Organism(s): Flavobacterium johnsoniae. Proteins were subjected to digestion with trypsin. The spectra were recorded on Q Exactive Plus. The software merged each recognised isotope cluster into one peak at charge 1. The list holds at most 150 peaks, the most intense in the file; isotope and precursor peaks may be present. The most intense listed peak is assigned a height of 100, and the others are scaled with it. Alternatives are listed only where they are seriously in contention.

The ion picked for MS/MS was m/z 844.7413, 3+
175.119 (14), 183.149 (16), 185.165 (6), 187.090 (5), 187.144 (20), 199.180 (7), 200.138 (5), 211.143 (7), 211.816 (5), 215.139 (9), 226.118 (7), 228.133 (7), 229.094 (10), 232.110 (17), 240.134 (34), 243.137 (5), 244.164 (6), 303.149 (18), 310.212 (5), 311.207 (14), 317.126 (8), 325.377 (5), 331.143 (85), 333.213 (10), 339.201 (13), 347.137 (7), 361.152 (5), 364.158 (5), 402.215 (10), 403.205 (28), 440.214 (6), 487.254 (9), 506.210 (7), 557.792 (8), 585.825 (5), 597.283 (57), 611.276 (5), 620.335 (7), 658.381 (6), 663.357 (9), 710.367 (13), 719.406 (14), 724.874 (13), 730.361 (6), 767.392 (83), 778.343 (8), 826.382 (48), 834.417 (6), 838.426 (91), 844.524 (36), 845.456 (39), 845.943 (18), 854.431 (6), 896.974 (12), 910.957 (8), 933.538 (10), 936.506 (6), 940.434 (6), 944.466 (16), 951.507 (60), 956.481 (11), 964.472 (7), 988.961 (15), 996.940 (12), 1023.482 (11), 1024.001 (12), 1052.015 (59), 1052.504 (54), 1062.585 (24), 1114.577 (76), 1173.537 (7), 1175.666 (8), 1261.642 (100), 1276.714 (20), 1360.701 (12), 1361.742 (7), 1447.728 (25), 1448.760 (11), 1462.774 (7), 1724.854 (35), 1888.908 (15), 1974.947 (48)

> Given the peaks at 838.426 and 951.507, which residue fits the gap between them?
Gap of 113.081 observed, consistent with residue mass 113.084 for leucine or isoleucine (L/I).

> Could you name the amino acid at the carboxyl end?
Arginine (R)

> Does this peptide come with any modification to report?
Yes. Mods: carbamidomethylation on C3 and carbamidomethylation on H20.

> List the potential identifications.
1) LGC(cam)VGASYGGYSVFYLAGIH(cam)NNR (strong, 90%)

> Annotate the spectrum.
* 175.119 = y1
* 228.133 = VGA internal
* 229.094 = NN internal
* 303.149 = a3
* 317.126 = GC(cam)V internal
* 331.143 = b3
* 403.205 = y3
* 557.792 = y9^2
* 597.283 = y4
* 710.367 = y5
* 767.392 = y6
* 834.417 = y14^2
* 838.426 = y7
* 944.466 = y16^2
* 951.507 = y8
* 1023.482 = y18^2
* 1052.015 = y19^2
* 1114.577 = y9
* 1261.642 = y10
* 1360.701 = y11
* 1447.728 = y12
* 1724.854 = y15
* 1974.947 = y17

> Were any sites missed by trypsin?
None.